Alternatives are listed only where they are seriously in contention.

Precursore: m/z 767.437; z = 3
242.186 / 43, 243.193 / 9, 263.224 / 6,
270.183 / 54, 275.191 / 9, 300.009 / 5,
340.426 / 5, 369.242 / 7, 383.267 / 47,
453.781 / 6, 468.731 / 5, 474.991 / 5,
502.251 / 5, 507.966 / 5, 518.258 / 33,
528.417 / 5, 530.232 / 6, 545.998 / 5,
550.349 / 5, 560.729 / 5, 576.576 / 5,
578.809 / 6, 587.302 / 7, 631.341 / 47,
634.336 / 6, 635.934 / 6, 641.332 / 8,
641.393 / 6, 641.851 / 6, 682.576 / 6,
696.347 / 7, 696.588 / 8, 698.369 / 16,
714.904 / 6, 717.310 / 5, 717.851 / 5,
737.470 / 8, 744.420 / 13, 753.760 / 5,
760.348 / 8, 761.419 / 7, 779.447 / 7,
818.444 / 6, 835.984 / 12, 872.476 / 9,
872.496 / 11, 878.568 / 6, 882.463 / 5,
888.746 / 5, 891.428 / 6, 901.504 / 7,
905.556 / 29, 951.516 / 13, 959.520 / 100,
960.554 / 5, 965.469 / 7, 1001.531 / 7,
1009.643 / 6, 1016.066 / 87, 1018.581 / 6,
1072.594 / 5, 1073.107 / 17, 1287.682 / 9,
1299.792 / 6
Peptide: [+57.0215]-VLLPTRPAPPTVEQILEDVR
Probability: 80%
Could also be: something unlisted (20%)
Peak annotations:
a2: 242.186
b2: 270.183
b6^2: 369.242
b3: 383.267
y4: 518.258
y5: 631.341
y11-NH3^2: 641.332
b12-H2O^2: 641.393
y12^2: 698.369
b13^2: 714.904
b6: 737.470
y6: 744.420
p-H2O^3: 761.419
y7: 872.476
b8: 905.556
y17^2: 959.520
y8: 1001.531
y18^2: 1016.066
y19^2: 1072.594
b12: 1299.792

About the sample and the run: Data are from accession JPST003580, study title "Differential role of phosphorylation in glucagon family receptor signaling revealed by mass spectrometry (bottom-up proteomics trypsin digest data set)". The material is from Homo sapiens. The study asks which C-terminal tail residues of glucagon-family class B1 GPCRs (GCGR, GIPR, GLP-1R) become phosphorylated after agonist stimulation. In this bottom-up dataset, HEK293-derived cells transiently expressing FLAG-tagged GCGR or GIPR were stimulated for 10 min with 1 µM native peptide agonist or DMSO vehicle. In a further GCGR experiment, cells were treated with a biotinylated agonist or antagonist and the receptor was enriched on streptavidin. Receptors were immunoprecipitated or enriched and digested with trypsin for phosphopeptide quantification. Sample details: strain: FreeStyle 293-F; material: cells; treatment: glucagon (1-29); dose: 1 µM; time: 10 min. The sample was digested using trypsin.